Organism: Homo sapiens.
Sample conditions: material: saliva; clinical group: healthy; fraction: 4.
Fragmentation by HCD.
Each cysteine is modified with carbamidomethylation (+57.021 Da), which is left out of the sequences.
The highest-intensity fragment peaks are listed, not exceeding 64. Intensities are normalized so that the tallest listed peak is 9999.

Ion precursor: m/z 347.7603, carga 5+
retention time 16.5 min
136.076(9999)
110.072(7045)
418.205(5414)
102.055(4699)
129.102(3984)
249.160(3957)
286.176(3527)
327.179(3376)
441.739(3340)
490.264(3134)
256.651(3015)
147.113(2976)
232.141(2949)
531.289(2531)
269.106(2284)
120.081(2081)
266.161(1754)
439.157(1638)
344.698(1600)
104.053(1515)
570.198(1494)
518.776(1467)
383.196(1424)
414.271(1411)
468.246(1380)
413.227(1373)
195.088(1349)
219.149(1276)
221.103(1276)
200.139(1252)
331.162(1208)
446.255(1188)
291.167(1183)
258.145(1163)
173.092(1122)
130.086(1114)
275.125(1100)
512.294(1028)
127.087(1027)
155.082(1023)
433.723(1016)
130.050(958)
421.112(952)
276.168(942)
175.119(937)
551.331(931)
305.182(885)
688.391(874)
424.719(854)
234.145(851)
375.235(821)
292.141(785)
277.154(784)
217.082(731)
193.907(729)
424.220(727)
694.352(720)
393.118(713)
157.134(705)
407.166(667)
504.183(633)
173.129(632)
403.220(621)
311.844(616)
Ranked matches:
1) MHEGDEGPGHHHKPGL (confidence 99%)
Molecular formula: C73H107N25O23S
Explained intensity: 37%
Backbone bonds with an ion: 10 of 15
Protein match: Protein S100-A9 (S100A9, P06702)
Position in protein: 94-109
Organism: Homo sapiens
Precursor neutral mass: 1733.765 Da
Order taken from the database: M1-H2, E3-D5, P14-L16
Explained peaks: 286.176 is y3, 414.271 is y4, 551.331 is y5, 276.168 is y5^2, 688.391 is y6, 344.698 is y6^2, 413.227 is y7^2, 441.739 is y8^2, 490.264 is y9^2, 327.179 is y9^3, 518.776 is y10^2, 269.106 is b2, 570.198 is b5, 292.141 is int. PGH, 403.220 is int. HHK, 439.157 is int. HEGD, 694.352 is int. PGHHHK, 102.055 is E immonium, 104.053 is M immonium, 110.072 is H immonium